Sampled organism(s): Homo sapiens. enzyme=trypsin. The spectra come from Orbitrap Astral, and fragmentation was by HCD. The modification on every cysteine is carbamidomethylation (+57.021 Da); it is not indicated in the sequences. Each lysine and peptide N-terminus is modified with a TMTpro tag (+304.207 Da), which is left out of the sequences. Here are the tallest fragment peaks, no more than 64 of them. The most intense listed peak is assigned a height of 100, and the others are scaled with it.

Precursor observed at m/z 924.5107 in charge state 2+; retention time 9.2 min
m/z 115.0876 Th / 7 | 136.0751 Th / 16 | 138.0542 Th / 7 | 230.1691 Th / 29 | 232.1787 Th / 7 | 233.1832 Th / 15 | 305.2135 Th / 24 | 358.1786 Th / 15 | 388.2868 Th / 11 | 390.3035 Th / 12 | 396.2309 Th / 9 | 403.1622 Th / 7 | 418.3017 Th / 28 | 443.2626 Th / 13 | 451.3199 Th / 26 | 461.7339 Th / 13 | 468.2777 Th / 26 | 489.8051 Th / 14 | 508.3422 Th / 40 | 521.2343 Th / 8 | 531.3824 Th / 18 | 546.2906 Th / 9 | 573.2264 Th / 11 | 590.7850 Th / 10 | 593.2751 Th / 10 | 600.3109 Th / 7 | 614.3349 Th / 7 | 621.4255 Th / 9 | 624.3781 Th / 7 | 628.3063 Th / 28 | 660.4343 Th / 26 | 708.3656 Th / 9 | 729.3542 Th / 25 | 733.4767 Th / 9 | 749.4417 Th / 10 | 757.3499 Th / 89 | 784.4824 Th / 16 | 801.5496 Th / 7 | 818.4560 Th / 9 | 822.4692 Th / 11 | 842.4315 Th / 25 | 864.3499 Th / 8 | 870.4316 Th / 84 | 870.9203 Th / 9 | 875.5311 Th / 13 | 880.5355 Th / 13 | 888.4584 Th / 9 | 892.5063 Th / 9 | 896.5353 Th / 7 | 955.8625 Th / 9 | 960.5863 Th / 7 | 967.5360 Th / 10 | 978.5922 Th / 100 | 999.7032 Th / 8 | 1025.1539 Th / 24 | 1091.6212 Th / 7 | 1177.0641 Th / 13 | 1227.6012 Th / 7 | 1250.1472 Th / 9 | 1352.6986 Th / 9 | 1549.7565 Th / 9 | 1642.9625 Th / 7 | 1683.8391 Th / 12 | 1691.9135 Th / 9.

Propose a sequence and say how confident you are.
1. YCELPPYLGK (prob. 99%)

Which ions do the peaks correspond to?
[(136.0751, "Imm-Y"), (305.2135, "whole tag"), (358.1786, "internal PPY"), (403.1622, "internal CEL"), (451.3199, "y1"), (468.2777, "b1"), (489.8051, "y6++"), (508.3422, "y2"), (600.3109, "a2"), (621.4255, "y3"), (628.3063, "b2"), (729.3542, "a3"), (757.3499, "b3"), (784.4824, "y4"), (870.4316, "b4"), (978.5922, "y6"), (1227.6012, "b7")]

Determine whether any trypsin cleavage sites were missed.
None were missed.